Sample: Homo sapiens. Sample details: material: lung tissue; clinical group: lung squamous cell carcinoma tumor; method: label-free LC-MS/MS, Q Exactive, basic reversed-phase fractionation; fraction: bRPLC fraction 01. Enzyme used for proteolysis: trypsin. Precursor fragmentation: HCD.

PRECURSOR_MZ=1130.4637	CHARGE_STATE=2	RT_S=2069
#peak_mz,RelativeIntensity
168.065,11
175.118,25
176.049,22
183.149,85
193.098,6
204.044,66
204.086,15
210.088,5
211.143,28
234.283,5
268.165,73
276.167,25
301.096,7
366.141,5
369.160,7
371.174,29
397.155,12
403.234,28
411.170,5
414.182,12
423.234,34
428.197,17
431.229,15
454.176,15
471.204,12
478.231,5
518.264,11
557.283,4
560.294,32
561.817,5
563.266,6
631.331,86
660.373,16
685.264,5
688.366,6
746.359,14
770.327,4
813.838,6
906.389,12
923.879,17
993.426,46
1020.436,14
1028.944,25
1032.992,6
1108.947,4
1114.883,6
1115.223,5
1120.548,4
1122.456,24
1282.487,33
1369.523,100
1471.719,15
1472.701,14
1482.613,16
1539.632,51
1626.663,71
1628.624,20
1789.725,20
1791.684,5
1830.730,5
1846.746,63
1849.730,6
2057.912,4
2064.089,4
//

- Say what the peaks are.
  175.118 y1 | 176.049 a1 | 183.149 int PI-CO | 204.044 b1 | 211.143 int PI | 268.165 int PIG | 276.167 y2 | 301.096 b2 | 414.182 b3 | 423.234 y3 | 431.229 int PIGY | 471.204 b4 | 518.264 int PIGYS | 560.294 y4 | 631.331 y5 | 685.264 y11(2+) | 746.359 y6 | 770.327 y13(2+) | 813.838 y14(2+) | 906.389 y7 | 923.879 y16(2+) | 993.426 y8 | 1020.436 y18-NH3(2+) | 1028.944 y18(2+) | 1122.456 y9 | 1282.487 y10 | 1369.523 y11 | 1482.613 y12 | 1539.632 y13 | 1626.663 y14 | 1789.725 y15 | 1846.746 y16

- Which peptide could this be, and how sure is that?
  [Carbamyl]-C[Carbamidomethyl]PIGYSGLSC[Carbamidomethyl]ESC[Carbamidomethyl]DAHFTR
Certainty: high
Alternatives: none

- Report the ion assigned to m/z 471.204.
  Ion b4 is the peak at m/z 471.204: the first 4 residues (CPIG), charge 1+.

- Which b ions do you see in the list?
  b1, b2, b3 and b4.

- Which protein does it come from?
  Basement membrane-specific heparan sulfate proteoglycan core protein (HSPG2, P98160), residues 733 to 751.